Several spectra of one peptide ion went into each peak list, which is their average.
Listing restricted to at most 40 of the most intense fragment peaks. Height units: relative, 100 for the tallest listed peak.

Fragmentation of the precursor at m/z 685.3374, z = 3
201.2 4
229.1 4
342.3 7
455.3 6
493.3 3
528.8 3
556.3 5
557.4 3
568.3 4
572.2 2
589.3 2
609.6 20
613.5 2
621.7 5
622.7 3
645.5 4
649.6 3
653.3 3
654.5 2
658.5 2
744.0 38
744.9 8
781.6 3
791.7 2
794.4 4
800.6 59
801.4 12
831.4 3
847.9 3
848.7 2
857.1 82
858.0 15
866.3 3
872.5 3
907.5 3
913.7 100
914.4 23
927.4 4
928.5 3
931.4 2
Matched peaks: 201.2: a2; 229.1: b2; 455.3: b4; 493.3: y8++; 528.8: y9++; 556.3: y4; 557.4: y4 iso1; 568.3: b5; 609.6: y15+++; 621.7: y10++; 653.3: y5-H2O; 744.0: y12++; 794.4: b7-H2O; 800.6: y13++; 857.1: y14++; 913.7: y15++; 914.4: y7
Possible identities:
1. DIILLDEWAADQDPHFR - high, 99%
Modified residues: none | Chemical formula: C93H136N24O29 | Intensity explained: 79% | Backbone bonds with an ion: 9 of 16

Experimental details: Sample organism: Escherichia coli. Fragmentation type: CID. Fragment m/z values are accurate only to about 0.5.